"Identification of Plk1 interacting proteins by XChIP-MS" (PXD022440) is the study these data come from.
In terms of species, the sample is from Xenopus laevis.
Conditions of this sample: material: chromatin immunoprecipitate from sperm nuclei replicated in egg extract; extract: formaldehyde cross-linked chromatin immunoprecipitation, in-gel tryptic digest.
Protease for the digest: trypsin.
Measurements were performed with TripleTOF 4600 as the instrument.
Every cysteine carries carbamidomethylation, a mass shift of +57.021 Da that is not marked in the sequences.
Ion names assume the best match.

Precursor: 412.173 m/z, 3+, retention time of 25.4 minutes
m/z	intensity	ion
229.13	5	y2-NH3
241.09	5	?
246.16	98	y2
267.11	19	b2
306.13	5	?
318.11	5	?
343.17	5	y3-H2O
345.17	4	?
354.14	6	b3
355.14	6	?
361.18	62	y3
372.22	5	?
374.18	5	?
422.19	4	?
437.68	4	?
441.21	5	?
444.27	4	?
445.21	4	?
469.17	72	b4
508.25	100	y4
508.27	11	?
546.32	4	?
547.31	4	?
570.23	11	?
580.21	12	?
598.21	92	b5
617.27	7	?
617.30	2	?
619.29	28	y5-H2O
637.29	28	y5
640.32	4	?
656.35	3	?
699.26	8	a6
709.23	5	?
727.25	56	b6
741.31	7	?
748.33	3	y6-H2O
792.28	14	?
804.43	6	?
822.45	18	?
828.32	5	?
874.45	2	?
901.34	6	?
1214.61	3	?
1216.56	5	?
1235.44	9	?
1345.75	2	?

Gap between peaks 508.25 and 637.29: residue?
A residue mass of 129.04, that of glutamate (E), matches the observed gap of 129.04.

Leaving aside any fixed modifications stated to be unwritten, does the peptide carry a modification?
No modifications to list.

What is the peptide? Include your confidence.
HESDEEFDAR (99%)

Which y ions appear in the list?
y2, y3, y4 and y5.